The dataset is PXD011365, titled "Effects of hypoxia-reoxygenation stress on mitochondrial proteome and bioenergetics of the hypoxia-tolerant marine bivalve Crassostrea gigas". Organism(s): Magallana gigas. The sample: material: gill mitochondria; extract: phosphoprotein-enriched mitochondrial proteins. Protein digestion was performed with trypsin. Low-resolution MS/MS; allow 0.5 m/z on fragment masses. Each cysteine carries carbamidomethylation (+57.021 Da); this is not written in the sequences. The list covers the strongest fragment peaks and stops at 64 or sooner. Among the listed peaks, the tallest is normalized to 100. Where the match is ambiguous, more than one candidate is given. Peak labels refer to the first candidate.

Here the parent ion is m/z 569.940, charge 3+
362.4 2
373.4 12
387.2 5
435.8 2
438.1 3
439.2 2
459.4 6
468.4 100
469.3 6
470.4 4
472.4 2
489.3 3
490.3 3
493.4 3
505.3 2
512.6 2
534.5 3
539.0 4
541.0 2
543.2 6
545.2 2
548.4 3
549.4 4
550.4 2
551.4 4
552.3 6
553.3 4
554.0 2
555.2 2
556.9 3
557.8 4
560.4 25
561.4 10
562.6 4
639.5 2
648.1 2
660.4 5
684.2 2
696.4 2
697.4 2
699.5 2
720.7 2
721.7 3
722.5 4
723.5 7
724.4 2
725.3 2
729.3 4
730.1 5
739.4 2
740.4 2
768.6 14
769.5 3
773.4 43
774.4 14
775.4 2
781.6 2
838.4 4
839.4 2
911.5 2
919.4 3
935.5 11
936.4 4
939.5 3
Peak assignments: y8²⁺ (468.4); y4 (489.3); b9²⁺ (493.4); y5 (560.4); y5 13C (561.4); b6 (660.4); y6 (723.5); y6 13C (724.4); y13²⁺ (768.6); b7 (773.4); b7 13C (774.4); y7 (838.4); y7 13C (839.4); y8 (935.5); y8 13C (936.4)
Peptide: TAEKDDIPDYAQVDK 99%
Mods: none
Chemical formula: C73H114N18O29
Intensity explained: 62%
Bond coverage: 7 of 14
Species: Magallana gigas
Observed mass: 1706.798 Da